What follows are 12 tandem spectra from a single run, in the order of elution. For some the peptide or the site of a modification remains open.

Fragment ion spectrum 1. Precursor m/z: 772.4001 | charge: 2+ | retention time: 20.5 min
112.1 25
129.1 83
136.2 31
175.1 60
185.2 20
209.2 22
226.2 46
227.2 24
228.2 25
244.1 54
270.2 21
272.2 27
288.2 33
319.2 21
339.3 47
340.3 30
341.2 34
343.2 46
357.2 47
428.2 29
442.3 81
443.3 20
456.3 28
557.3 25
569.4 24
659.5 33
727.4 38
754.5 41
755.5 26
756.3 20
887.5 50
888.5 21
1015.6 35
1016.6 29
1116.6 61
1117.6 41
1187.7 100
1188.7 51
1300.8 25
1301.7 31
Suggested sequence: DKLATQC[Carbamidomethyl]GLDVAPR, 99%
PTMs: carbamidomethylation on C7
Monoisotopic mass: 1542.7824 Da
Precursor error: +2.1 ppm
Explained intensity: 62%
Observed mass: 1542.786 Da
Fragment assignments: y1 at 175.1, y2 at 272.2, y3 at 343.2, y4 at 442.3, y5 at 557.3, y7 at 727.4, y8 at 887.5, y9 at 1015.6, y10 at 1116.6, y11 at 1187.7, y12 at 1300.8, b2 at 244.1, b3 at 357.2, b4 at 428.2, b2-H2O at 226.2, b3-H2O at 339.3, y4 iso1 at 443.3, y8 iso1 at 888.5, y9 iso1 at 1016.6, y10 iso1 at 1117.6, y11 iso1 at 1188.7

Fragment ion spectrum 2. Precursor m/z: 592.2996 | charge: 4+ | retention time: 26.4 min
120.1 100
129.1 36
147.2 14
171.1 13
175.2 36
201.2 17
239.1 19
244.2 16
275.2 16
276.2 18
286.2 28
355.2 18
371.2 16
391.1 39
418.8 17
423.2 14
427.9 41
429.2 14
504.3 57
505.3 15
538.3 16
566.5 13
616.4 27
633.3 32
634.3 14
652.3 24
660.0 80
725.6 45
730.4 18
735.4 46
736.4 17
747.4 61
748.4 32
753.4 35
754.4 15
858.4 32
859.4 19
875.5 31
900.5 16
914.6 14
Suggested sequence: IGDISTSNEMSTADAKEDLIKK, 90%
PTMs: none
Monoisotopic mass: 2365.1683 Da
Precursor error: +0.4 ppm
Explained intensity: 31%
Observed mass: 2365.169 Da
Fragment assignments: y1 at 147.2, y2 at 275.2, y5 at 616.4, y12++ at 660.0, y13++ at 725.6, b2 at 171.1, b3 at 286.2, b15++ at 747.4, y1-H2O at 129.1, b9-NH3 at 900.5, y3-NH3 or a4 at 371.2

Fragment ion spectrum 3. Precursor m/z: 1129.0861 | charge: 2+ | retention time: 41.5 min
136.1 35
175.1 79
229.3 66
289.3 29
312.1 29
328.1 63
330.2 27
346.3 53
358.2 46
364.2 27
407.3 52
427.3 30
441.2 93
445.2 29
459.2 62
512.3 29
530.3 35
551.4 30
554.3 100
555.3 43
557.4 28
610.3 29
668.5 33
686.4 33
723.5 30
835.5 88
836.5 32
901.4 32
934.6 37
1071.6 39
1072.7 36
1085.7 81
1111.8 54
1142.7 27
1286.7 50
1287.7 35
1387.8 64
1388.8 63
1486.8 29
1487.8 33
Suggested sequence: IDETIAQVTGSAHVGNLYVNR, 99%
PTMs: none
Monoisotopic mass: 2256.1499 Da
Precursor error: +3.4 ppm
Explained intensity: 61%
Observed mass: 2256.158 Da
Fragment assignments: y1 at 175.1, y2 at 289.3, y4 at 551.4, y7 at 835.5, y8 at 934.6, y9 at 1071.6, y10 at 1142.7, y12 at 1286.7, y13 at 1387.8, y14 at 1486.8, b2 at 229.3, b3 at 358.2, b4 at 459.2, b4-H2O at 441.2, b5-H2O at 554.3, a3 at 330.2, Y immonium at 136.1, b5-H2O iso1 at 555.3, y7 iso1 at 836.5, y12 iso1 at 1287.7, y13 iso1 at 1388.8, y14 iso1 at 1487.8

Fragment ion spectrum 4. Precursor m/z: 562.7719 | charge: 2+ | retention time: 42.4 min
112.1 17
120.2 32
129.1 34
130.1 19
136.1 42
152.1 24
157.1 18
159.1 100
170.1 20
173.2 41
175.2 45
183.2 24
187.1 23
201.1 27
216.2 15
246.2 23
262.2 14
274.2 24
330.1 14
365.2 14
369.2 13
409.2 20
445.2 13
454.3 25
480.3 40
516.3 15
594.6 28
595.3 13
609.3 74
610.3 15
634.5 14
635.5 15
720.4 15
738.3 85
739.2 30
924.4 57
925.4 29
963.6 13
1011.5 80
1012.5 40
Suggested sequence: ISWEEAFSR, 99%
PTMs: none
Monoisotopic mass: 1123.5298 Da
Precursor error: -0.5 ppm
Explained intensity: 68%
Observed mass: 1123.529 Da
Fragment assignments: y1 at 175.2, y2 at 262.2, y3 at 409.2, y4 at 480.3, y5 at 609.3, y6 at 738.3, y7 at 924.4, y8 at 1011.5, b2 at 201.1, b4 at 516.3, y1-H2O at 157.1, y6-H2O at 720.4, b2-H2O at 183.2, b3-H2O at 369.2, a2 at 173.2, F immonium at 120.2, W immonium at 159.1, y5 iso1 at 610.3, y6 iso1 at 739.2, y7 iso1 at 925.4, y8 iso1 at 1012.5

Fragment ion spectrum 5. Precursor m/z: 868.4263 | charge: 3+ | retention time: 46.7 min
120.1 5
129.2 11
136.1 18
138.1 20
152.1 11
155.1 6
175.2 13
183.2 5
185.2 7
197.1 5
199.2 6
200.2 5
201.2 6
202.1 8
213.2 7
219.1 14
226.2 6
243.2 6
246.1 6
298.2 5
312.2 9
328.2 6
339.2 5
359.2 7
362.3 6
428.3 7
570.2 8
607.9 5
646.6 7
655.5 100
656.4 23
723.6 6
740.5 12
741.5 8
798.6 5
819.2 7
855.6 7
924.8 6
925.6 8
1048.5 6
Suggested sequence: AM[Oxidation]YQNMLVVIDPNQDDQPALRR, 85%
PTMs: oxidation on M2
Monoisotopic mass: 2602.2632 Da
Precursor error: -2.3 ppm
Explained intensity: 47%
Observed mass: 2602.257 Da
Fragment assignments: y1 at 175.2, y6 at 740.5, y7 at 855.6, y7++ at 428.3, y11++ at 655.5, y14++ at 819.2, b2 at 219.1, y6-NH3 at 723.6, b2-H2O at 201.2, b9-H2O at 1048.5, Y immonium at 136.1

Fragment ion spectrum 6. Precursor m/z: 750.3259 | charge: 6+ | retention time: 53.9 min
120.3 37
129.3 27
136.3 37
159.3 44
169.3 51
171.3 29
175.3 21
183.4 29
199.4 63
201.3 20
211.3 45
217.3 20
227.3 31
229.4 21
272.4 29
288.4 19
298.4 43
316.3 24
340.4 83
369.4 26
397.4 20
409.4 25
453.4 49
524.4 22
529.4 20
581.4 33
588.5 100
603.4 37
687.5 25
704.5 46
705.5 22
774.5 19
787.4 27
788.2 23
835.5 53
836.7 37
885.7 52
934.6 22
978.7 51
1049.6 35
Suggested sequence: ESVVEWLMTNHPHDC[Carbamidomethyl]PVC[Carbamidomethyl]EEGGNC[Carbamidomethyl]HLQDMTVMTGHSFR, 90%
PTMs: carbamidomethylation on C15, carbamidomethylation on C18 and carbamidomethylation on C24
Monoisotopic mass: 4495.8959 Da
Precursor error: +3.5 ppm
Explained intensity: 35%
Observed mass: 4495.912 Da
Fragment assignments: y1 at 175.3, y3 at 409.4, y5 at 603.4, y6 at 704.5, y7 at 835.5, y8 at 934.6, b2 at 217.3, b3 at 316.3, b19+++ at 774.5, y4-NH3 at 529.4, y6-NH3 at 687.5, b4-H2O at 397.4, a3 at 288.4, F immonium at 120.3, W immonium at 159.3, y6 iso1 at 705.5, y7 iso1 at 836.7

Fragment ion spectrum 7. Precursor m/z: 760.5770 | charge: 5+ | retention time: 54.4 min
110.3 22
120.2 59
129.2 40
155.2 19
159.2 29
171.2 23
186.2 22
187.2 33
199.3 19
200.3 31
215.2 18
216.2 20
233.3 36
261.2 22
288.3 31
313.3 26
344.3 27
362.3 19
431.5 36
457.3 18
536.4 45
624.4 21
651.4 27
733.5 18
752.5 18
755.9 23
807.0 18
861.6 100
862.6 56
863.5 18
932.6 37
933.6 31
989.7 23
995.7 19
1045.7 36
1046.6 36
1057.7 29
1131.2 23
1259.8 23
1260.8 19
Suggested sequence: FGPTNIWDTAAGHAVAAAAGAHVHDWQGKPLDYTPR, 60%
Observed mass: 3797.849 Da
Fragment assignments: y4 at 536.4, y5 at 651.4, y7 at 861.6, y7++ at 431.5, y9 at 1046.6, y13++ at 807.0, y21++ at 1131.2, y3++ or b2-H2O at 187.2, H immonium at 110.3, F immonium at 120.2, W immonium at 159.2, y7 iso1 at 862.6

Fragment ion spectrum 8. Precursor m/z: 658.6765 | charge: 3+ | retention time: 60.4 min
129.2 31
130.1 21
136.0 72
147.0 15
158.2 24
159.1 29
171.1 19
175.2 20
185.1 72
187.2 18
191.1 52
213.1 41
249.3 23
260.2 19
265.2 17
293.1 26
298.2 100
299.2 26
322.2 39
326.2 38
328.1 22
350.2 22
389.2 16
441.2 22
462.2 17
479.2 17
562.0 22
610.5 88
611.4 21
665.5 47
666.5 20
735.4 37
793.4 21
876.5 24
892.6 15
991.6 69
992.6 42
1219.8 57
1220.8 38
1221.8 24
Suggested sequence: YWEYIPTEVKPFFVR, 99%
PTMs: none
Monoisotopic mass: 1973.0087 Da
Precursor error: -0.5 ppm
Explained intensity: 40%
Observed mass: 1973.008 Da
Fragment assignments: y1 at 175.2, y5 at 665.5, y6 at 793.4, y7 at 892.6, y9++ at 562.0, y10 at 1219.8, y10++ at 610.5, b2 at 350.2, b3 at 479.2, y1-NH3 at 158.2, a2 at 322.2, Y immonium at 136.0, W immonium at 159.1, y5 iso1 at 666.5, y10 iso1 at 1220.8

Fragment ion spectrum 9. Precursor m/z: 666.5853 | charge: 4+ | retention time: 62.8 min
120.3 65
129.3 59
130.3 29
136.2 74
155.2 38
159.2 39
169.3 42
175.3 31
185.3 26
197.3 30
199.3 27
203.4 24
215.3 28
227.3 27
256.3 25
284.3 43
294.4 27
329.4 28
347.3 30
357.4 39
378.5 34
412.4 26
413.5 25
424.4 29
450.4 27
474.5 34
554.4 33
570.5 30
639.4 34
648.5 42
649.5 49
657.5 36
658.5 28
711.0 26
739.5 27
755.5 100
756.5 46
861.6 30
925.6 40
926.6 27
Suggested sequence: GGVPVC[Carbamidomethyl]WPWFGPAAQQGLPAHGFAR, 90%
PTMs: carbamidomethylation on C6
Monoisotopic mass: 2662.3016 Da
Precursor error: +3.9 ppm
Explained intensity: 39%
Observed mass: 2662.312 Da
Fragment assignments: y1 at 175.3, y3++ at 197.3, y4 at 450.4, y5++ at 294.4, y6 at 658.5, y7 at 755.5, y7++ at 378.5, y9 at 925.6, y14++ at 711.0, y14+++ at 474.5, y15++ at 739.5, b6 or y5-NH3 at 570.5, F immonium at 120.3, W immonium at 159.2, y9 iso1 at 926.6

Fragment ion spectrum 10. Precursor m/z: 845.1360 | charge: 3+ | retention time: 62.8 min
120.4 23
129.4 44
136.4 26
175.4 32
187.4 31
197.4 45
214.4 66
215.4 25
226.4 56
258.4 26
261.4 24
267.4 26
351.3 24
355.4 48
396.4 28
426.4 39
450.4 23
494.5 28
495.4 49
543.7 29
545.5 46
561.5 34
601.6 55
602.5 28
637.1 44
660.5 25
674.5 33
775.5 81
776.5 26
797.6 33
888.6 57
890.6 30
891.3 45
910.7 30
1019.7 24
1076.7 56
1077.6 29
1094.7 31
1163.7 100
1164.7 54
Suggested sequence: QIGNVELPQEAFLAILHVGKDNK, 90%
PTMs: none
Monoisotopic mass: 2532.3700 Da
Precursor error: +6.4 ppm
Explained intensity: 23%
Observed mass: 2532.386 Da
Fragment assignments: y2 at 261.4, y5 at 561.5, y6 at 660.5, y7 at 797.6, y8 at 910.7, y10 at 1094.7, y16++ at 890.6, b4-NH3 at 396.4, b5-H2O at 494.5, a2 at 214.4, F immonium at 120.4

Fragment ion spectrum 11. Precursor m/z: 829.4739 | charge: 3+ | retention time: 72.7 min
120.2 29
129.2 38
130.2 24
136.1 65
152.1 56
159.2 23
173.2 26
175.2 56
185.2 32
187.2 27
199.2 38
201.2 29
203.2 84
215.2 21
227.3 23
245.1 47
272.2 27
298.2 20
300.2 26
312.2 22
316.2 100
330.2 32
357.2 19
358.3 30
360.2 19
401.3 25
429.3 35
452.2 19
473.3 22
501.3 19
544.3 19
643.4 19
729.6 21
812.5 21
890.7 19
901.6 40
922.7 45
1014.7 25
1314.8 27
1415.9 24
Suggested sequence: MALIVDPM[Oxidation]LATGGSVIATIDLLKK, 90%
PTMs: oxidation on M8
Monoisotopic mass: 2485.3900 Da
Precursor error: +4.0 ppm
Explained intensity: 48%
Observed mass: 2485.400 Da
Fragment assignments: y4 at 501.3, y6 at 729.6, y8 at 901.6, y9 at 1014.7, y13 at 1314.8, y14 at 1415.9, y18++ at 922.7, b2 at 203.2, b3 at 316.2, b4 at 429.3, b4++ at 215.2, b6 at 643.4, y1-H2O at 129.2, y7-H2O at 812.5, b3-H2O at 298.2, a2 at 175.2, a4 at 401.3

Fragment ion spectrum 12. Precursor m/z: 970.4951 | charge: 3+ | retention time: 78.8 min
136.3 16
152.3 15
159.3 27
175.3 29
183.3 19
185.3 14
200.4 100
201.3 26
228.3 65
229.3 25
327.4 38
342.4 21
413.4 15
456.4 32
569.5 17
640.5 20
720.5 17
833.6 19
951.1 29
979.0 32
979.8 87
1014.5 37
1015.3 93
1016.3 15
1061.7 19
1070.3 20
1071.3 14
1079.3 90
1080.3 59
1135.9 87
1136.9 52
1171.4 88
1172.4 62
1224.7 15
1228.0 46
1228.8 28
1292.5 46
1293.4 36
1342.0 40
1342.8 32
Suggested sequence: NIVELAIEAGC[Carbamidomethyl]NC[Carbamidomethyl]VASTYGVLASVSRR, 90%
PTMs: carbamidomethylation on C11 and carbamidomethylation on C13
Monoisotopic mass: 2908.4535 Da
Precursor error: +3.4 ppm
Explained intensity: 53%
Observed mass: 2908.463 Da
Fragment assignments: y1 at 175.3, y18++ at 979.0, y19++ at 1014.5, y20++ at 1079.3, y21++ at 1135.9, y22++ at 1171.4, y23++ at 1228.0, y24++ at 1292.5, y25++ at 1342.0, b2 at 228.3, b3 at 327.4, b4 at 456.4, b5 at 569.5, b6 at 640.5, b20++ at 1061.7, y20-H2O++ at 1070.3, a2 at 200.4, Y immonium at 136.3

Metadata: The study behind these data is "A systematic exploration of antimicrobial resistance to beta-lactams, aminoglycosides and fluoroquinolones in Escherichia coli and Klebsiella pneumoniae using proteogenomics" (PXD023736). Sample origin: Escherichia coli. Clinical Escherichia coli and Klebsiella pneumoniae isolates were profiled by whole genome sequencing, broth microdilution susceptibility testing and shotgun proteomics to see which antimicrobial resistance proteins can be detected by LC-MS/MS and explain resistance to beta-lactams, aminoglycosides and fluoroquinolones. Protein abundances, including porins, were compared between resistant and susceptible isolates. Sample details: material: cell pellet; medium: Mueller-Hinton II broth; time: overnight culture. The proteins underwent trypsin digestion. Note that the data were acquired on Orbitrap Fusion Lumos with HCD fragmentation. MS2 resolution: low (0.5 m/z tolerance).